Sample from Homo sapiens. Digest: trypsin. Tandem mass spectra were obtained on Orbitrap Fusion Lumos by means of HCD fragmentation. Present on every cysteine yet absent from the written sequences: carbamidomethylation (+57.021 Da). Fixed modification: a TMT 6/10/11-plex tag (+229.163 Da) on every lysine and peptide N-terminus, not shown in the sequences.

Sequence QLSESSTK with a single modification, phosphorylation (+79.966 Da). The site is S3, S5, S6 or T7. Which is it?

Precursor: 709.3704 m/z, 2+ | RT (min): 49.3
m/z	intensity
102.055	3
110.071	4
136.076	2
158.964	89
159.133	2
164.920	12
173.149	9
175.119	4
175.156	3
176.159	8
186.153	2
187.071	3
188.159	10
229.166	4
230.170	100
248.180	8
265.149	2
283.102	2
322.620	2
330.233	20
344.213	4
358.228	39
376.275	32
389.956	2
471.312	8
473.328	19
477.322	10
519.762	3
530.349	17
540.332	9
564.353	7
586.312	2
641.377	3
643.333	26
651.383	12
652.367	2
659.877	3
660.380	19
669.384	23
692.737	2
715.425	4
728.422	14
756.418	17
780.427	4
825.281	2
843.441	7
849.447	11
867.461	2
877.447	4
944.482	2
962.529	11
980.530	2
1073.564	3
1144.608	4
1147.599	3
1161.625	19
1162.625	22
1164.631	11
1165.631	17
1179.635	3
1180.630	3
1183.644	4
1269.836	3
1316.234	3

Modification at S3 explains y4 at 651.383 and y5 at 780.427; modification at S5 does not. Fits S3, not S6: y3 at 564.353, y4 at 651.383 and y5 at 780.427. The fragment evidence, y2 at 477.322, y3 at 564.353 and y4 at 651.383, agrees with S3 but not with T7. The position is S3, as in QLS(+79.97)ESSTK.

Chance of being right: 99%
Identified fragments: 230.17 cleaved tag | 358.23 b1 | 376.28 y1 | 330.23 a1 | 660.38 precursor-H3PO4++ | 651.38 y4 | 962.53 y7-H3PO4 | 849.45 y6-H3PO4 | 477.32 y2 | 540.33 b3-H3PO4 | 471.31 b2 | 564.35 y3 | 843.44 b6-H3PO4 | 780.43 y5 | 102.06 Imm-E | 944.48 b7-H3PO4